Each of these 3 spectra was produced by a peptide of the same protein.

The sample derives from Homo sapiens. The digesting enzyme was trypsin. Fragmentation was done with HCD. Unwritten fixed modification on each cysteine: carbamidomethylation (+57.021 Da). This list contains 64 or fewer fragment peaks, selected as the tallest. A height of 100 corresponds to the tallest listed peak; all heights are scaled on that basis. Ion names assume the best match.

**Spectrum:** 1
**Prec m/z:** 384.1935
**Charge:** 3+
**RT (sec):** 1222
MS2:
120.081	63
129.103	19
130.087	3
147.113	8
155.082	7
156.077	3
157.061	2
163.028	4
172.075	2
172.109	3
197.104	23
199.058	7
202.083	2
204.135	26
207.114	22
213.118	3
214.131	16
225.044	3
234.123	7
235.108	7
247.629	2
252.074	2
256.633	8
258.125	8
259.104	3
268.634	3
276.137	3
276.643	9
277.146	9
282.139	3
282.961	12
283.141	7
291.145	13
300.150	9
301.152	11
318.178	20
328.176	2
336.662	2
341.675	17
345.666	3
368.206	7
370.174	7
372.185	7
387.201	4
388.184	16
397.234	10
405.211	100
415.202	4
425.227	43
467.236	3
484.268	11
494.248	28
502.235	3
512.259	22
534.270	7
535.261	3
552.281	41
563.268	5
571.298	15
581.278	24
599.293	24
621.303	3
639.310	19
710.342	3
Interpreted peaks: {"y(1)": 147.113, "y(2)": 204.135, "y(3)": 318.178, "y(4)": 405.211, "y(5)": 552.281, "y(5)^2": 276.643, "y(6)": 639.310, "b(2)": 214.131, "b(4)": 368.206, "b(5)": 425.227, "b(5)^2": 213.118, "b(6)": 512.259, "b(6)^2": 256.633, "b(7)": 599.293, "b(7)^2": 300.150, "y(1)-H2O": 129.103, "y(1)-NH3": 130.087, "y(3)-NH3": 301.152, "y(4)-H2O": 387.201, "y(4)-NH3": 388.184, "y(5)-H2O": 534.270, "y(6)-H2O": 621.303, "b(2)-NH3": 197.104, "b(6)-H2O": 494.248, "b(6)-H2O^2": 247.629, "b(7)-H2O": 581.278, "b(7)-H2O^2": 291.145, "a(5)": 397.234, "a(6)": 484.268, "a(7)": 571.298, "PG internal": 155.082, "SN internal": 202.083, "SF-CO internal": 207.114, "SF internal": 235.108, "SNG internal": 259.104, "immonium F": 120.081}
Candidates, best first: {"GRPGGSSFSNGK": "99%"}

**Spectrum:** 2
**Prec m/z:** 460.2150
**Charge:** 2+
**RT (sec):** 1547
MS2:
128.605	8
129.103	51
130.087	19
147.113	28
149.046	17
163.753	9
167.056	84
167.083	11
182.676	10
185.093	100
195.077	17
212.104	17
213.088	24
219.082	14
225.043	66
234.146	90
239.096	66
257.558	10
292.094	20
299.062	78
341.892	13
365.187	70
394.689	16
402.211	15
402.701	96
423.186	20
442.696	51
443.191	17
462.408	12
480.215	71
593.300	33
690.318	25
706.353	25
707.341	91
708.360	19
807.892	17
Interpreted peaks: {"y(1)": 147.113, "y(2)": 234.146, "y(3)": 365.187, "y(4)": 480.215, "y(5)": 593.300, "y(6)": 707.341, "y(7)^2": 402.701, "b(2)": 213.088, "y(1)-H2O": 129.103, "y(1)-NH3": 130.087, "y(6)-NH3": 690.318, "b(2)-H2O": 195.077, "b(4)-NH3": 423.186, "a(2)": 185.093, "PN internal": 212.104, "MS internal": 219.082}
Candidates, best first: {"DPNLN(deam)MSK": "99%"}

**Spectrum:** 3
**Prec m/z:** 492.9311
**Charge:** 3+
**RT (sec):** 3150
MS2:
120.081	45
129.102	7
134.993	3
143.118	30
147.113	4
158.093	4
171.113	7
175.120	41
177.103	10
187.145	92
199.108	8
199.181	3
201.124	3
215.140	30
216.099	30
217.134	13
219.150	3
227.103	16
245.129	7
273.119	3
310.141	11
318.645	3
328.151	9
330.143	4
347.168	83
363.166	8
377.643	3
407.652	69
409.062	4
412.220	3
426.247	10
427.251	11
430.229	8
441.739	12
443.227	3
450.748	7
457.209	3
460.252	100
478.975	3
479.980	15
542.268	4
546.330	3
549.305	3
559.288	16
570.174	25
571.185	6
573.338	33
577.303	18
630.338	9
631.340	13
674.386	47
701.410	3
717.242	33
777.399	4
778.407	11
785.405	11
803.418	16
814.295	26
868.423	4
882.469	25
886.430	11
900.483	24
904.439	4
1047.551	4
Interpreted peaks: {"y(1)": 175.120, "y(3)": 347.168, "y(4)": 460.252, "y(5)": 573.338, "y(6)": 674.386, "y(8)": 900.483, "y(8)^2": 450.748, "y(9)": 1047.551, "b(2)": 215.140, "b(4)": 430.229, "b(5)": 577.303, "b(8)": 904.439, "y(1)-NH3": 158.093, "y(2)-NH3": 273.119, "y(3)-NH3": 330.143, "y(4)-NH3": 443.227, "y(8)-H2O": 882.469, "y(8)-H2O^2": 441.739, "b(4)-H2O": 412.220, "b(5)-H2O": 559.288, "b(8)-H2O": 886.430, "a(2)": 187.145, "a(5)": 549.305, "LG-CO internal": 143.118, "LG internal": 171.113, "PE-CO internal": 199.108, "LS internal": 201.124, "SQ internal": 216.099, "FP-CO internal": 217.134, "PE internal": 227.103, "FP internal": 245.129, "PET-H2O internal": 310.141, "PET internal": 328.151, "SQF internal": 363.166, "immonium F": 120.081}
Candidates, best first: {"TLSQFPETLLGDR": "99%"}

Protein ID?
Potassium voltage-gated channel subfamily A member 10 (KCNA10, Q16322).

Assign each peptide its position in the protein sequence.
GRPGGSSFSNGK (39-50), TLSQFPETLLGDR (103-115), DPNLNMSK (252-259).

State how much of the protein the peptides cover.
6% of the sequence (33 out of 511 residues).